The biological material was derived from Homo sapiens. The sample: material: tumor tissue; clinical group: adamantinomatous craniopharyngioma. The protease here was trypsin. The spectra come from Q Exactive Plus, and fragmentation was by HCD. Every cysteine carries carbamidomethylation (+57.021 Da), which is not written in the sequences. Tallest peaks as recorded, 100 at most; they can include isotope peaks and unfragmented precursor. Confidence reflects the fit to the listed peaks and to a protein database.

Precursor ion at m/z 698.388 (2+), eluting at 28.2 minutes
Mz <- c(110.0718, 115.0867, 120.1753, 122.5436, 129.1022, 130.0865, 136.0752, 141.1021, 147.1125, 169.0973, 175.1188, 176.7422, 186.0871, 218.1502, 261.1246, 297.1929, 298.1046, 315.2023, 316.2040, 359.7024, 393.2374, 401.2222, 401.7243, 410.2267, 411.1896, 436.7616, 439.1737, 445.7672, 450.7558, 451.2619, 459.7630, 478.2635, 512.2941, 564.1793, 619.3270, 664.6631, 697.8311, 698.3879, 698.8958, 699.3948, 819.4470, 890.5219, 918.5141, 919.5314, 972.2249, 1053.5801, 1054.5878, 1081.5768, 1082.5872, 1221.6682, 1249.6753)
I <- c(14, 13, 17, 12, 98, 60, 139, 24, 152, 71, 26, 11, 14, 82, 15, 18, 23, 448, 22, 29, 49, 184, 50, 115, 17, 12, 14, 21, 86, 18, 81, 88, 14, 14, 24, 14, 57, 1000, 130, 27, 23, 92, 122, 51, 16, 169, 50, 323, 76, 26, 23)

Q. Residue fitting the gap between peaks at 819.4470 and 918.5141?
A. A residue mass of 99.0684, that of valine (V), matches the observed gap of 99.0671.

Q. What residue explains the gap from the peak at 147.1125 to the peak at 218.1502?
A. That is a gap of 71.0377, so it matches alanine (A) (residue mass 71.0371).

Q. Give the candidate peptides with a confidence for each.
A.
  RVHPQ(deam)VTVYPAK (secure)

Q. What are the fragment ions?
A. 147.1125 = y1 +K, 218.1502 = y2 +A, 315.2023 = y3 +P, 478.2635 = y4 +Y, 393.2374 = b3 +RVH, 619.3270 = b5 +PQ(deam), 359.7024 = b6(2+) +V, 819.4470 = b7 +T, 410.2267 = b7(2+), 918.5141 = b8 +V, 459.7630 = b8(2+), 1081.5768 = b9 +Y, 1249.6753 = b11 +PA, 129.1022 = y1-H2O, 130.0865 = y1-NH3, 297.1929 = y3-H2O, 1221.6682 = y11-H2O, 401.2222 = b7-H2O(2+), 450.7558 = b8-H2O(2+), 890.5219 = a8, 1053.5801 = a9, 698.3879 = parent(2+), 141.1021 = int(PA-CO), 169.0973 = int(PA), 261.1246 = int(YP), 110.0718 = imm. H, 136.0752 = imm. Y, 316.2040 = y3 13C, 401.7243 = b7-H2O(2+) 13C, 451.2619 = b8-H2O(2+) 13C, 698.8958 = parent(2+) 13C, 699.3948 = parent(2+) 13C2, 1054.5878 = a9 13C, 1082.5872 = b9 13C

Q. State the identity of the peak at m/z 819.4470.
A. Assignment for m/z 819.4470: b7, i.e. the first 7 residues (RVHPQVT), charge 1+.

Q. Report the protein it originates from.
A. HLA class II histocompatibility antigen, DR beta 3 chain (HLA-DRB3, P79483), residues 123 to 134.

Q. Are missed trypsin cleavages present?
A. 1, namely after R1.